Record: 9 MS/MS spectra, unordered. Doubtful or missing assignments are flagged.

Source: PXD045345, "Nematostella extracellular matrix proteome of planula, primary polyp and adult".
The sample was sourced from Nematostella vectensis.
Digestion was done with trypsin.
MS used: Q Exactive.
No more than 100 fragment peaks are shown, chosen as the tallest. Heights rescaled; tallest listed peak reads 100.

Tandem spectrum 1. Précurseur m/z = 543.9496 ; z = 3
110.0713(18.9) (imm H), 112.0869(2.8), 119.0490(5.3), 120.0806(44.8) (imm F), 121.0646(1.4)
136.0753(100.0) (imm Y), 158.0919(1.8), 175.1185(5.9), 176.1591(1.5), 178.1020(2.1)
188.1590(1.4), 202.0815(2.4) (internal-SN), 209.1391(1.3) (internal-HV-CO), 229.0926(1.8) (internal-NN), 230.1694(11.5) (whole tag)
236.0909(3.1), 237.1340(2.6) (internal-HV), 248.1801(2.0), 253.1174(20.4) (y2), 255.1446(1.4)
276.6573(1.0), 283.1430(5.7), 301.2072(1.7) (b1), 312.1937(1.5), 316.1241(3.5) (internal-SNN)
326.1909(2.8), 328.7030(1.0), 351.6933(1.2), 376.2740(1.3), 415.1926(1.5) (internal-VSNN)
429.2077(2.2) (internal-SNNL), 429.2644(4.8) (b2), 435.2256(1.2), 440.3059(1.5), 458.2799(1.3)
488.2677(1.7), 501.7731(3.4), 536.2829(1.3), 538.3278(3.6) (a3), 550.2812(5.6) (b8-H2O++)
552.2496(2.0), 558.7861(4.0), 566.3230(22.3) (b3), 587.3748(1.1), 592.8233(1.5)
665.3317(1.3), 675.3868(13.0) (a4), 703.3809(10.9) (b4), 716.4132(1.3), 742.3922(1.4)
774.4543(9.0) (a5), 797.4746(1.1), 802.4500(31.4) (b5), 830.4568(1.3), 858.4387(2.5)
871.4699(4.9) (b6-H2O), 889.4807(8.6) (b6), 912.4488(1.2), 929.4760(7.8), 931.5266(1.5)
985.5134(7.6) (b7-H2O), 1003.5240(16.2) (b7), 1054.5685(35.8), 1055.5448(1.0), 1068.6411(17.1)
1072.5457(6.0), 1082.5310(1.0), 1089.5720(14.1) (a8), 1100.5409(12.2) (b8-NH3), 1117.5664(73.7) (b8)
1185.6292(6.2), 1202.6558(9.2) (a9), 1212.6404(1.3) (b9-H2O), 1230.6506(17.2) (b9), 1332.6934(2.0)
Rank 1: [TMT6plex]-AQHHVSNNLFYA (prob. 0.98)

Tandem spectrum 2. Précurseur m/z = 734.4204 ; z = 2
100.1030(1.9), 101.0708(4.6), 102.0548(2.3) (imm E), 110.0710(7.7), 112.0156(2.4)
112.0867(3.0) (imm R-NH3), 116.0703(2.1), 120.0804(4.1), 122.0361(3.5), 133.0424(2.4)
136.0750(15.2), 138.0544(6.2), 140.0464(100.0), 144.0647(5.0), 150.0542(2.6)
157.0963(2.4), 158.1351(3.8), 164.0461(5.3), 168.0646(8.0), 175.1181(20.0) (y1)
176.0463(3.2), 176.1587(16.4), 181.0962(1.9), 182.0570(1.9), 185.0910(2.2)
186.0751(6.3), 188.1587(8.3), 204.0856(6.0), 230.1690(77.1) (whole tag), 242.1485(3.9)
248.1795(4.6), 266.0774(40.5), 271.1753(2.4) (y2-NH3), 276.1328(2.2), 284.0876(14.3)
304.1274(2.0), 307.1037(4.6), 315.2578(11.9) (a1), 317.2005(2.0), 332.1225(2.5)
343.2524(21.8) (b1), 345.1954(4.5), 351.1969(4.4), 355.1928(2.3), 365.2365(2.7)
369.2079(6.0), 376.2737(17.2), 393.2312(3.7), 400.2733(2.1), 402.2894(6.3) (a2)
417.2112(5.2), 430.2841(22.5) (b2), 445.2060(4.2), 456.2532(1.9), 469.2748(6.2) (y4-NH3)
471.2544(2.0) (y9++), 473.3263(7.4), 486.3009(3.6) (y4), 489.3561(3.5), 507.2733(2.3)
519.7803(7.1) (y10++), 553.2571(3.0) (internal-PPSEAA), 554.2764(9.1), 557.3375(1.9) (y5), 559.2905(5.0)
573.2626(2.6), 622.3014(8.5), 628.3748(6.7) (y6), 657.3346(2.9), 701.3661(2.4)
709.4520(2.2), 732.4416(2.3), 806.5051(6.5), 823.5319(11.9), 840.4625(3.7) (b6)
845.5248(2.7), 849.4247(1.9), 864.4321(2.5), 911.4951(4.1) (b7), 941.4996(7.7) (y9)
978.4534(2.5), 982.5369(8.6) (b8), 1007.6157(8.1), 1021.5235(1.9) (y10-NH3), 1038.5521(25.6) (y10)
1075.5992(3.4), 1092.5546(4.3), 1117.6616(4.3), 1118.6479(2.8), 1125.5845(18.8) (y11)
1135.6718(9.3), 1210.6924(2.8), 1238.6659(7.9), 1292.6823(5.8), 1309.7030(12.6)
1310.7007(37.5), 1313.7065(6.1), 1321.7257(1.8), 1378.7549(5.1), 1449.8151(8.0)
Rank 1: [TMT6plex]-LSPPSEAAPTLR (prob. 0.85); alternatively other (prob. 0.15)

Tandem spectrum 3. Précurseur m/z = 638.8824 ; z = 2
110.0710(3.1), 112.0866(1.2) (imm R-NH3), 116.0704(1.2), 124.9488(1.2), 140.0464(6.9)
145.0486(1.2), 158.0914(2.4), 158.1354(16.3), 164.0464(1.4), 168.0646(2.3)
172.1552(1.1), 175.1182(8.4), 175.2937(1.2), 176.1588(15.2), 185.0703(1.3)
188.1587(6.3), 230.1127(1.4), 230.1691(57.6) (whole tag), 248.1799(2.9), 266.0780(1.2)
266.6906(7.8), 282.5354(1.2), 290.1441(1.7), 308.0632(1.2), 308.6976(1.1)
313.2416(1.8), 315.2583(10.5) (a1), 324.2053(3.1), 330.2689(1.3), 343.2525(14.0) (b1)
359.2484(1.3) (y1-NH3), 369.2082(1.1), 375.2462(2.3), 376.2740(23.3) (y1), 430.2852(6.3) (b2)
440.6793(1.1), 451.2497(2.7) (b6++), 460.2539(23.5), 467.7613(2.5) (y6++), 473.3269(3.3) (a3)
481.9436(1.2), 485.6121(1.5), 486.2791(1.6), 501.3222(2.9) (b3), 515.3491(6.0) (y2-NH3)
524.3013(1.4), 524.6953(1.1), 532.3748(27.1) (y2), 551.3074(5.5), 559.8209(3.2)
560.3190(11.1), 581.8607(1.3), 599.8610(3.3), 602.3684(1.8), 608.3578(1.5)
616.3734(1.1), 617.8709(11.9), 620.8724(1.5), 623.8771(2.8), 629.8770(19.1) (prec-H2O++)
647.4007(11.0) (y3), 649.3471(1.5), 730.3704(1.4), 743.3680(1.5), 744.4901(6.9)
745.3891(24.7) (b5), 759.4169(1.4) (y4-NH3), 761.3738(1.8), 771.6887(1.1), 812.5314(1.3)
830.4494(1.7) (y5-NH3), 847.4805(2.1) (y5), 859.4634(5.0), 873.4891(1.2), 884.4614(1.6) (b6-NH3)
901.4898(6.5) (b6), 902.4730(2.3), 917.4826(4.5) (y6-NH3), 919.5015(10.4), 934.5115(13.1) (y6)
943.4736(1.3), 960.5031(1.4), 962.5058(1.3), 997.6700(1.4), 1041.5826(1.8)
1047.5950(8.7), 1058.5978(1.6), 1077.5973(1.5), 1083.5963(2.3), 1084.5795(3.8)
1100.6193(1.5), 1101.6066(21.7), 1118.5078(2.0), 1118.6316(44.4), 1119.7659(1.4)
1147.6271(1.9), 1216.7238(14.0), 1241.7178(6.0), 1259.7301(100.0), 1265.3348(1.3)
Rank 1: [TMT6plex]-LSAEDRK[TMT6plex] (prob. 0.85); alternatively other (prob. 0.15)

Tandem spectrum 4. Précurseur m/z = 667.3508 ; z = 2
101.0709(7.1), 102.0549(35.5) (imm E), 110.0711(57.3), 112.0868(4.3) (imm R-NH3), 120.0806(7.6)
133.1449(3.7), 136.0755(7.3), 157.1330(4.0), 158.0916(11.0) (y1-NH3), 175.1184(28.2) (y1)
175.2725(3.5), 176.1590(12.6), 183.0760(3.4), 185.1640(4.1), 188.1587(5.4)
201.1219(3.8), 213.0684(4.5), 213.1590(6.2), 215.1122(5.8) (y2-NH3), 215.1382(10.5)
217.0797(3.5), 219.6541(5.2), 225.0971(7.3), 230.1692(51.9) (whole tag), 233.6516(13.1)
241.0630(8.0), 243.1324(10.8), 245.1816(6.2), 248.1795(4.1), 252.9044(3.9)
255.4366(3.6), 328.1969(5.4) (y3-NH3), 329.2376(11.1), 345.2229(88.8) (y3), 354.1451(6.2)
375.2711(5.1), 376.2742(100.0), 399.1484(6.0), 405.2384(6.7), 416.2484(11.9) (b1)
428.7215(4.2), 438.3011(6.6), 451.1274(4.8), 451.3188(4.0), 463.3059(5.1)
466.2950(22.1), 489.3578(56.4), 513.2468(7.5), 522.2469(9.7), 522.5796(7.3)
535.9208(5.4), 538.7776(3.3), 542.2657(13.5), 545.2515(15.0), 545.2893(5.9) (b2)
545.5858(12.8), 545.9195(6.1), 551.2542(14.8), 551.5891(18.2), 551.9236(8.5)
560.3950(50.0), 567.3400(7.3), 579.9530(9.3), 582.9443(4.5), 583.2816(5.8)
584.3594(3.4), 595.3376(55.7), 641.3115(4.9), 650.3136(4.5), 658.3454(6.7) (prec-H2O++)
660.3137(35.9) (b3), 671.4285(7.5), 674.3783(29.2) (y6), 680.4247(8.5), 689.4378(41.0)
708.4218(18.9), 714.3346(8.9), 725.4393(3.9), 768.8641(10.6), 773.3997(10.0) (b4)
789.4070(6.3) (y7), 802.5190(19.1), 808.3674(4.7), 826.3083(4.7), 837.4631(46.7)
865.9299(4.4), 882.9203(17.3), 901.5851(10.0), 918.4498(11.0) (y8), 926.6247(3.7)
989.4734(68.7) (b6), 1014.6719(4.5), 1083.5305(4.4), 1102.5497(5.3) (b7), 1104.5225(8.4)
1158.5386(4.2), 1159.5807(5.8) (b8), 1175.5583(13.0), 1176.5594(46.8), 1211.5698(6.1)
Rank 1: [TMT6plex]-WEDLTDLGR (prob. 0.90)

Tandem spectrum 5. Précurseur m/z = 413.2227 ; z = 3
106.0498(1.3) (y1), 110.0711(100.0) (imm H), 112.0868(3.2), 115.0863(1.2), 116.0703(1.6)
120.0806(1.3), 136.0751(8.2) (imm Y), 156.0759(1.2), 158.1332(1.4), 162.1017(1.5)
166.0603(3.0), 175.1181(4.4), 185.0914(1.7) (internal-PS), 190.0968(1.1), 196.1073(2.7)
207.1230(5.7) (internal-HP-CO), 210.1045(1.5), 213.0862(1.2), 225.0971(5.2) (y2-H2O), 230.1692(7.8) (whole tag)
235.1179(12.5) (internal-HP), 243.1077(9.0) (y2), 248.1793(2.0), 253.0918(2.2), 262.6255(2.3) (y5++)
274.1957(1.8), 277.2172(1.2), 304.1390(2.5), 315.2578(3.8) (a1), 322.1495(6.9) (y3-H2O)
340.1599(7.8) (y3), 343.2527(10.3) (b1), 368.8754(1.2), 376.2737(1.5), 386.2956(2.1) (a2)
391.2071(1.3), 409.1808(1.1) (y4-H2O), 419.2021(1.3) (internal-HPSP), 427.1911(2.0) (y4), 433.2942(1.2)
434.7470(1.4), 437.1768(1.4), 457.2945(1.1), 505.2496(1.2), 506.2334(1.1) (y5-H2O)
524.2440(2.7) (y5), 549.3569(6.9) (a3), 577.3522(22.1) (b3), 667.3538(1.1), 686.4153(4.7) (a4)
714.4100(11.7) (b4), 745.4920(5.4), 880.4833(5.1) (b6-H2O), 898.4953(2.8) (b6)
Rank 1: [TMT6plex]-IAYHPSPHS (prob. 0.95)

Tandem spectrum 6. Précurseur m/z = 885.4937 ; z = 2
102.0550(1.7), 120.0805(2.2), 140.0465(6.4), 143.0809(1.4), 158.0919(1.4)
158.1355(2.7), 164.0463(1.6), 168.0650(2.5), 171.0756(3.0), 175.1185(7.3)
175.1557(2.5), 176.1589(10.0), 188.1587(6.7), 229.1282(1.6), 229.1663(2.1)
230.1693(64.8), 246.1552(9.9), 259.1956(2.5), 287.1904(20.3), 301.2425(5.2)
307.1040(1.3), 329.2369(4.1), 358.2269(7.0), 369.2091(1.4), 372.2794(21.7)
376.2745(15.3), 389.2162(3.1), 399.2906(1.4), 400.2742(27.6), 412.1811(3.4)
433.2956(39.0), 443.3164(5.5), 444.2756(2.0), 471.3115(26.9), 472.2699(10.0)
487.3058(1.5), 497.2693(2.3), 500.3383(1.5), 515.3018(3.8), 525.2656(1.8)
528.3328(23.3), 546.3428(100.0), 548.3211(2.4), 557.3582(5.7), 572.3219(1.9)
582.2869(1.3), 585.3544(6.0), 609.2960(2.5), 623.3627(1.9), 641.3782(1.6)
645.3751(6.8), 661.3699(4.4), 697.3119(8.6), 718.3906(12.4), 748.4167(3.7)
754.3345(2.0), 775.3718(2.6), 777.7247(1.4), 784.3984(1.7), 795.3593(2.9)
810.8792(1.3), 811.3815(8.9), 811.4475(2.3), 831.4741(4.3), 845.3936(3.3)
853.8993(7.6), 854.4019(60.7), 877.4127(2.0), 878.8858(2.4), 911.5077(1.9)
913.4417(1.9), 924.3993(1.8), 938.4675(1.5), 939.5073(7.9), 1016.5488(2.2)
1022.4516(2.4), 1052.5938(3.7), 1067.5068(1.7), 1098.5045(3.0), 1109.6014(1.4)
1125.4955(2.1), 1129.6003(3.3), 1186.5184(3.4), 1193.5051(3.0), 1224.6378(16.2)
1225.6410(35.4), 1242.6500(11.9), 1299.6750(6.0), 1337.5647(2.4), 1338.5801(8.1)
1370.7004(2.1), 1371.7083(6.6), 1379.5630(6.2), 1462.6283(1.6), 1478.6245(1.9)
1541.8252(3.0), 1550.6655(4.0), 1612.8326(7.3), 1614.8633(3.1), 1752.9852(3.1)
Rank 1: no confident match

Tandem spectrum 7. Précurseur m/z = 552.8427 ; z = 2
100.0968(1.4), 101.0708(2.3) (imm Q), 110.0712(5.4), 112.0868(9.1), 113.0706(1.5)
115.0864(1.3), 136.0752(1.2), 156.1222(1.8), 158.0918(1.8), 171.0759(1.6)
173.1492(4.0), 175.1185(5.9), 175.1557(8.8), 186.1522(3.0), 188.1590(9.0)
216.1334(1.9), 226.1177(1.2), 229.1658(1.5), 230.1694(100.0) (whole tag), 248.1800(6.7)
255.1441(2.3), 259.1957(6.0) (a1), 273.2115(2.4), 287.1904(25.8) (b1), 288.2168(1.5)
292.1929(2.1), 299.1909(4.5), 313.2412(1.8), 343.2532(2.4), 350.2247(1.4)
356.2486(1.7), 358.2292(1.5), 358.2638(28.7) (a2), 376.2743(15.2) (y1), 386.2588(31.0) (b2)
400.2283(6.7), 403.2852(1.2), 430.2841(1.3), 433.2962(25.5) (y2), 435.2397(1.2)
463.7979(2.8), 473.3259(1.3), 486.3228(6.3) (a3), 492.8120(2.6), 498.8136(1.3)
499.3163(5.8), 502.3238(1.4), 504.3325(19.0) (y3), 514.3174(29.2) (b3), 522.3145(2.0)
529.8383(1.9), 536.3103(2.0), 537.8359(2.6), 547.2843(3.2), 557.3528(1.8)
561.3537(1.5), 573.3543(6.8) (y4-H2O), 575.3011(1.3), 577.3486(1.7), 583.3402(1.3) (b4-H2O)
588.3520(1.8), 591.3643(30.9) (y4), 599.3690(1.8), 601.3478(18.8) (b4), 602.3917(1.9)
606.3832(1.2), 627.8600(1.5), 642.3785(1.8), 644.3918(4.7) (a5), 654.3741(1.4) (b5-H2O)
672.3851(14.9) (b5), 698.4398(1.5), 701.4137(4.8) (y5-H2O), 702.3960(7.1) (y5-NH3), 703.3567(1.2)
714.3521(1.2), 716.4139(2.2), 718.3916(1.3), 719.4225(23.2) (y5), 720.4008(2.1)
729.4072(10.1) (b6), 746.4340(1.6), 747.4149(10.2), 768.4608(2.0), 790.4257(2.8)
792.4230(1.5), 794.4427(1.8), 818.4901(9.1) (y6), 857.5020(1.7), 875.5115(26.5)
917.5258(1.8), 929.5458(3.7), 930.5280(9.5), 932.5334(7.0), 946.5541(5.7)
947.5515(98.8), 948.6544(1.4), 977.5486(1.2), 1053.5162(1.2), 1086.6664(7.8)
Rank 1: [TMT6plex]-GVQSAGK[TMT6plex] (prob. 0.95)

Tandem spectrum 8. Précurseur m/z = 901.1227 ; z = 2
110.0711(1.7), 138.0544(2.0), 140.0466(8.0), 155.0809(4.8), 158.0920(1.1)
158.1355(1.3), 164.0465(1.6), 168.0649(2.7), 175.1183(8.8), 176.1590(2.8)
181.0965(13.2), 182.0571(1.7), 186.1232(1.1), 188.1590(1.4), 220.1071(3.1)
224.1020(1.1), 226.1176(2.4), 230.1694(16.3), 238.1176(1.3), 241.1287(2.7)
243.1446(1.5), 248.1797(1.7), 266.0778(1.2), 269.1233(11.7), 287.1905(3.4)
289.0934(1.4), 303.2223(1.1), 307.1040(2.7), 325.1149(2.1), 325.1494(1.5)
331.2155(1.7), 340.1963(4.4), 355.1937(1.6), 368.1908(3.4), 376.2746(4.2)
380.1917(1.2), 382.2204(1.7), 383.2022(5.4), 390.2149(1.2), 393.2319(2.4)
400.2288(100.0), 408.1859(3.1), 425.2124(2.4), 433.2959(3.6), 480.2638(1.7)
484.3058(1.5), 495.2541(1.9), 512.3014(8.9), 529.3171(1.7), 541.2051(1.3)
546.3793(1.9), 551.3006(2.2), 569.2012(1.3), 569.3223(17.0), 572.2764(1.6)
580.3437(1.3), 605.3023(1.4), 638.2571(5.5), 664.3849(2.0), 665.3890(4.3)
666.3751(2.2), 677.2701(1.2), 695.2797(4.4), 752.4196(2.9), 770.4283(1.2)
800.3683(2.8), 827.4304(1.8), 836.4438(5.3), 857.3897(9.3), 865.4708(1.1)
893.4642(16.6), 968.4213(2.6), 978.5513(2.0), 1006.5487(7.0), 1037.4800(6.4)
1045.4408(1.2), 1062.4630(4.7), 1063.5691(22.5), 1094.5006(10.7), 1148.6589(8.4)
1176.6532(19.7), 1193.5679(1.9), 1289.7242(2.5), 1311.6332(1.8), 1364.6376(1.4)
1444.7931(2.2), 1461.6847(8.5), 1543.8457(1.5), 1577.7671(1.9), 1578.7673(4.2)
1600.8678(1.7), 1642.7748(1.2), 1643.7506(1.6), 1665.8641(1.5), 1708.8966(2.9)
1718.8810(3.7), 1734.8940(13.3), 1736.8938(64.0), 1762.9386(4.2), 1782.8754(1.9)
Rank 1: unassigned

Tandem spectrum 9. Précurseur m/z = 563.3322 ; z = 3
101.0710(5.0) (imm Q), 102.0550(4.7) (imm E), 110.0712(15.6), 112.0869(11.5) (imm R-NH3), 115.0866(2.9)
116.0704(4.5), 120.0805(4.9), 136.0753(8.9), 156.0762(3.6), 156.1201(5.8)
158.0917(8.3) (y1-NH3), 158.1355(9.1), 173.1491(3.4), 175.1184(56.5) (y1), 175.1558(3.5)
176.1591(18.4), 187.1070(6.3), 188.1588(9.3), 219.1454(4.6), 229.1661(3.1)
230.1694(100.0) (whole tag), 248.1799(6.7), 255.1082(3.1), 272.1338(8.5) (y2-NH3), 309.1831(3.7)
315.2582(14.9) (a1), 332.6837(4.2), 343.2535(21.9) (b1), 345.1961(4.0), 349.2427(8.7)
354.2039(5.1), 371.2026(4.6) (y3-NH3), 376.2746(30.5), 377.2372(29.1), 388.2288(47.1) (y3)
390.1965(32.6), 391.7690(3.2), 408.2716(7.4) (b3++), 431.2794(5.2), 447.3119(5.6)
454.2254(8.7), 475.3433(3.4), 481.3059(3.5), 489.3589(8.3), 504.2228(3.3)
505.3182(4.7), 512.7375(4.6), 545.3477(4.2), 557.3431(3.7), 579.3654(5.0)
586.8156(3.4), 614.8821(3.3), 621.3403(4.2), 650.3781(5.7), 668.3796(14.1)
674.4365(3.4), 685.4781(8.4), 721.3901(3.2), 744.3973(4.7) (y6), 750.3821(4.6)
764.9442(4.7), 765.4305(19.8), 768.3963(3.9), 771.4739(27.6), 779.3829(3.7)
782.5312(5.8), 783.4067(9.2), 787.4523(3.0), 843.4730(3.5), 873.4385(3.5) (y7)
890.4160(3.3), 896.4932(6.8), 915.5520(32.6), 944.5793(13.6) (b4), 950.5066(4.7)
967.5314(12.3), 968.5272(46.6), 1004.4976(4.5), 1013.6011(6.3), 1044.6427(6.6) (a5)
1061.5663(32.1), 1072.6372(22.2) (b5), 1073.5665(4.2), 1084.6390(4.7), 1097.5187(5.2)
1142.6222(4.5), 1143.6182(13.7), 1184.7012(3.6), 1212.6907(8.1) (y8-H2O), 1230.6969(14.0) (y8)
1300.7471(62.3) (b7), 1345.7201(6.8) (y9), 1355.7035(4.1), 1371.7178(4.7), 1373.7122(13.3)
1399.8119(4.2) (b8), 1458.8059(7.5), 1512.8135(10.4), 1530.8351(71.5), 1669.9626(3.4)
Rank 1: [TMT6plex]-IDK[TMT6plex]EQIDVNR (prob. 0.95)